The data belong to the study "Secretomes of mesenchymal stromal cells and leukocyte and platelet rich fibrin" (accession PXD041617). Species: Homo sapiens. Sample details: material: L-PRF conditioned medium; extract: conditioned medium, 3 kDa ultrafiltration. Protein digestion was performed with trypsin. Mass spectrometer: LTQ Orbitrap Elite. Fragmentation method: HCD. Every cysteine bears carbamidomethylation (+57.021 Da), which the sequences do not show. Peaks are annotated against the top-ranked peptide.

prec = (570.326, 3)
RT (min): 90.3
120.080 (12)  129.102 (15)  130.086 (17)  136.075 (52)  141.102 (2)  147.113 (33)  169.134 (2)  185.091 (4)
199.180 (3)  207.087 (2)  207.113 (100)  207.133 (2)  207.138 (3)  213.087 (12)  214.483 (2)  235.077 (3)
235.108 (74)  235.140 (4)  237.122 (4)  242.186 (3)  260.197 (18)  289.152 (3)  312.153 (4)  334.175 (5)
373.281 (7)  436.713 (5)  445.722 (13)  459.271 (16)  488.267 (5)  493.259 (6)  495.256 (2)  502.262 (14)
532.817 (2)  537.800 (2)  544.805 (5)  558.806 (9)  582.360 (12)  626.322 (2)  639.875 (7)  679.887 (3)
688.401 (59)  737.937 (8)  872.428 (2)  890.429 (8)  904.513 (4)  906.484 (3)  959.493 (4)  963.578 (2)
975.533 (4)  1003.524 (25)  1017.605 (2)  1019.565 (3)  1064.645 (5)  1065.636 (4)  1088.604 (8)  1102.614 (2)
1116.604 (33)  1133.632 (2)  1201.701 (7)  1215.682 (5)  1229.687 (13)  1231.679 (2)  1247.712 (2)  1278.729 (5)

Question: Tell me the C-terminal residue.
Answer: K, that is, lysine.

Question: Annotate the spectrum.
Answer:
- 147.11: y1
- 260.20: y2
- 373.28: y3
- 1064.65: y9
- 582.36: y10(2+)
- 639.88: y11(2+)
- 688.40: y12(2+)
- 459.27: y12(3+)
- 737.94: y13(2+)
- 235.11: b2
- 334.18: b3
- 959.49: b9
- 129.10: y1-H2O
- 130.09: y1-NH3
- 242.19: y2-H2O
- 679.89: y12-NH3(2+)
- 207.11: a2
- 185.09: int. PD-CO
- 213.09: int. PD
- 312.15: int. VPD
- 626.32: int. PDVTGR
- 136.08: immonium Y

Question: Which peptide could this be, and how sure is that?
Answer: AYVPDVTGRYTILIK, probability 99%